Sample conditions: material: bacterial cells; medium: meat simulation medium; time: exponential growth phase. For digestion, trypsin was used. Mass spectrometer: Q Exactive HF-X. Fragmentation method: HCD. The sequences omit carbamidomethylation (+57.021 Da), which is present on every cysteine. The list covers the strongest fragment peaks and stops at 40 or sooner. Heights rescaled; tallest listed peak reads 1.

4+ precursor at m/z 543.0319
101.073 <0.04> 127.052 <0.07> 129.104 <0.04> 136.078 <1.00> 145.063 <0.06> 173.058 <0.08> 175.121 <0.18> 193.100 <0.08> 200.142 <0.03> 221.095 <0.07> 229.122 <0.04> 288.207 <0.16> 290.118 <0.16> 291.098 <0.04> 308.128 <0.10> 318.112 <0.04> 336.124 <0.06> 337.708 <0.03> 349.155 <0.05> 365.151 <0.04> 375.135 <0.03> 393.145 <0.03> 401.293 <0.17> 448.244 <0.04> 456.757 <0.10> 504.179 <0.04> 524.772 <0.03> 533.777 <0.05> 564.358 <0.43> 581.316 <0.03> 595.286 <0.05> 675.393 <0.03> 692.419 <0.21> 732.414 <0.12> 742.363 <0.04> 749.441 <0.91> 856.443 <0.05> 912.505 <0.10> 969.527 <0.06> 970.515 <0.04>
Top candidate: GNDEAHTIGLGAMGLHTYLAK - toss-up, 60%
Observed mass: 2168.098 Da
Ions assigned: [(136.078, "imm. Y"), (732.414, "y6"), (581.316, "y11^2")]